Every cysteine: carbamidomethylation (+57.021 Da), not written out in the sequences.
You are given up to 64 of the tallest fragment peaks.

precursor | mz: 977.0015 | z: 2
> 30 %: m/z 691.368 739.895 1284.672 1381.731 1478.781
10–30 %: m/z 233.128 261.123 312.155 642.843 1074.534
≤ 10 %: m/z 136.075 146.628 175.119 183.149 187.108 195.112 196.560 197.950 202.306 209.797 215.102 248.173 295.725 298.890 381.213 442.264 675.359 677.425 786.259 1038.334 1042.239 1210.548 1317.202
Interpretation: DVPYPPPLSEEIQEALR (90%)
Modified residues: none
Monoisotopic mass: 1951.9891 Da
Share of listed intensity explained: 80%
Bond coverage: 7 of 16
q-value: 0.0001
Protein: Prostaglandin reductase 2 (PTGR2, A0A671YVV8)
Residues: 263-279
Taxon: Sparus aurata
Neutral mass: 1951.988 Da
Order taken from the database: D1-V2, P7-L8, S9-L16
Interpreted peaks: imm Y at 136.075 | y1 at 175.119 | a2 at 187.108 | int(PP) at 195.112 | b2 at 215.102 | int(PY-CO) at 233.128 | int(PY) at 261.123 | b3 at 312.155 | y11(2+) at 642.843 | y12(2+) at 691.368 | y13(2+) at 739.895 | y9 at 1074.534 | y11 at 1284.672 | y12 at 1381.731 | y13 at 1478.781

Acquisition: Source organism: Sparus aurata. Experimental condition: material: liver; trial: overcrowding; time: 54 days. The protease used was trypsin. The instrument in this experiment was Q Exactive.